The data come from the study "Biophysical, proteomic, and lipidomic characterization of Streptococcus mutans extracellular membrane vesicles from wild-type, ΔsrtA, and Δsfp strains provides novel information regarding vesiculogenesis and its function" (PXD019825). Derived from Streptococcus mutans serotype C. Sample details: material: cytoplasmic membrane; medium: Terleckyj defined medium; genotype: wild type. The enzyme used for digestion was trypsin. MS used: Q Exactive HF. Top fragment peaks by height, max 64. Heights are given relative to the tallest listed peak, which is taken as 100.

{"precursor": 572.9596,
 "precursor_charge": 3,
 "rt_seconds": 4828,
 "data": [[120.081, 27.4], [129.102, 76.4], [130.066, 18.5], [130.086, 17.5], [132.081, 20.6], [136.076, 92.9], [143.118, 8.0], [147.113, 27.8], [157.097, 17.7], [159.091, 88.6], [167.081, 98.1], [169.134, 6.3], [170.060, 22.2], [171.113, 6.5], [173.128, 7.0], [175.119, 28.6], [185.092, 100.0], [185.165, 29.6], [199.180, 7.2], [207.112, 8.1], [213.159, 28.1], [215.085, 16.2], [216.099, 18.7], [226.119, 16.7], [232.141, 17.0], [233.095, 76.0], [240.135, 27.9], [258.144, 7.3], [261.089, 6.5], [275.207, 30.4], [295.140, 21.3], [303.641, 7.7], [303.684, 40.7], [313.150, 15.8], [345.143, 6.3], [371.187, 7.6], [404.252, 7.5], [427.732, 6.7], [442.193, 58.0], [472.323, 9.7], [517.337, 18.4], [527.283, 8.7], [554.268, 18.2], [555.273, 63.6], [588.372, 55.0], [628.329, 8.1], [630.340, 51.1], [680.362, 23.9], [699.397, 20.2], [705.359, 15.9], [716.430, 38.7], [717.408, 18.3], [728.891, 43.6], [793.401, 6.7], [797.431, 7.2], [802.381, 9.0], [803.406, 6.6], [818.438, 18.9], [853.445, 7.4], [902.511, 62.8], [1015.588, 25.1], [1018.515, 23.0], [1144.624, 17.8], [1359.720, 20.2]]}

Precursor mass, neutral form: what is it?
It comes to 1715.857 Da, via (m/z − 1.00728) × 3.

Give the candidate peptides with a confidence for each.
EMPSQEIWQALEKK (confidence 99%)

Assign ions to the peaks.
147.113 [y1 +K], 275.207 [y2 +K], 404.252 [y3 +E], 517.337 [y4 +L], 588.372 [y5 +A], 716.430 [y6 +Q], 902.511 [y7 +W], 1015.588 [y8 +I], 1144.624 [y9 +E], 1359.720 [y11 +SQ], 680.362 [y11(2+)], 728.891 [y12(2+) +P], 261.089 [b2 +EM], 129.102 [y1-H2O], 130.086 [y1-NH3], 699.397 [y6-NH3], 628.329 [y10-NH3(2+)], 233.095 [a2], 295.140 [internal-PSQ-H2O], 313.150 [internal-PSQ], 345.143 [internal-SQE], 442.193 [internal-PSQE], 555.273 [internal-PSQEI], 159.091 [imm W]

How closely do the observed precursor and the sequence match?
The theoretical m/z is 572.9590, which gives an error of +1.0 ppm.